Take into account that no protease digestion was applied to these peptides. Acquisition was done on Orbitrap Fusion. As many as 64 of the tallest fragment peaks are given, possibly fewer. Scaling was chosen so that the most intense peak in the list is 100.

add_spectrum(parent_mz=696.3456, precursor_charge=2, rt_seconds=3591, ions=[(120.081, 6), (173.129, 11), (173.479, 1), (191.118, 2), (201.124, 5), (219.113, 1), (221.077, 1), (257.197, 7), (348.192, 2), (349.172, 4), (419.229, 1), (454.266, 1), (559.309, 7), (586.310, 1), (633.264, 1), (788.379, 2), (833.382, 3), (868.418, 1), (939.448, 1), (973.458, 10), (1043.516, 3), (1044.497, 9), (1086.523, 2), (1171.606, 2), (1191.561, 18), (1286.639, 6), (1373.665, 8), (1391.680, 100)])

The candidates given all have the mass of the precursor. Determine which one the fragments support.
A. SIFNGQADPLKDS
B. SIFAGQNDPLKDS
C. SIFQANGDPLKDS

Candidate B.

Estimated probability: 99%
Assigned peaks: imm. F (120.081); a2 (173.129); int(FA-CO) (191.118); b2 (201.124); int(FA) (219.113); y2 (221.077); b3 (348.192); y3 (349.172); b4 (419.229); int(DPLK) (454.266); y5 (559.309); b11²⁺ (586.310); y7 (788.379); b8 (833.382); y9 (973.458); b10 (1043.516); y10 (1044.497); b11 (1171.606); y11 (1191.561); b12 (1286.639); parent (1391.680)